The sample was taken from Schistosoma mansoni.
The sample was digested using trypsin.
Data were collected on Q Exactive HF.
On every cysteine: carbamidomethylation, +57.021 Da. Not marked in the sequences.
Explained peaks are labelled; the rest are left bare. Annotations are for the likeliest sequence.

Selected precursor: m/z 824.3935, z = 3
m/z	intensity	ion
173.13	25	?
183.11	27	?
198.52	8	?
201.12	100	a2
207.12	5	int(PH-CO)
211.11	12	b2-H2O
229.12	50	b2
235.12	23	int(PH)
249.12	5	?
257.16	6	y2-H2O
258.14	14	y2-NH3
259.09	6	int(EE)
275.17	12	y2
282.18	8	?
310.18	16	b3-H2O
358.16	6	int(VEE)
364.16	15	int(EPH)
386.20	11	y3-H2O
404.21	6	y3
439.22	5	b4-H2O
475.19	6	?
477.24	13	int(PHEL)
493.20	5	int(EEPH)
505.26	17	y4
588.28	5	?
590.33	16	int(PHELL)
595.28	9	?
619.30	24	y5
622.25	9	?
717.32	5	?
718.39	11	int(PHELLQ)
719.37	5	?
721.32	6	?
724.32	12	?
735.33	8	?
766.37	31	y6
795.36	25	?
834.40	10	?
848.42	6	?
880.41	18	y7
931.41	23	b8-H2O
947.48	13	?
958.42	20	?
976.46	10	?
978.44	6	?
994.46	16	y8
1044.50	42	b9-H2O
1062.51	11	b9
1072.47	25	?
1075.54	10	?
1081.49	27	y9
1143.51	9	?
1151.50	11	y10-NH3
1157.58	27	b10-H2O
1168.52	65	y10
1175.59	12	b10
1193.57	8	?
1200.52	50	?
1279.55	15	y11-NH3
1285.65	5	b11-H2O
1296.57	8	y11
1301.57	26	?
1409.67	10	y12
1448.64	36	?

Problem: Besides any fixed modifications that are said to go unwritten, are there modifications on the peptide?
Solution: No, none.

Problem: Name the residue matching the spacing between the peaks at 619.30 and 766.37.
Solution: The spacing of 147.07 matches phenylalanine (F), whose residue mass is 147.07.

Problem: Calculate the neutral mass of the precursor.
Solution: The m/z less the proton mass (1.00728), all multiplied by 3, is 2470.159 Da.

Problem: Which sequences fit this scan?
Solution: EVVEEPHELLQSSNNFNTEQK [0.99]
Likely interfering peptide: TVFTGANYAEEYQR (2+, m/z 824.88): y4 595.28, y5 724.32, y6 795.36, y7 958.42, y8 1072.47, y9 1143.51, y10 1200.52, y11 1301.57, y12 1448.64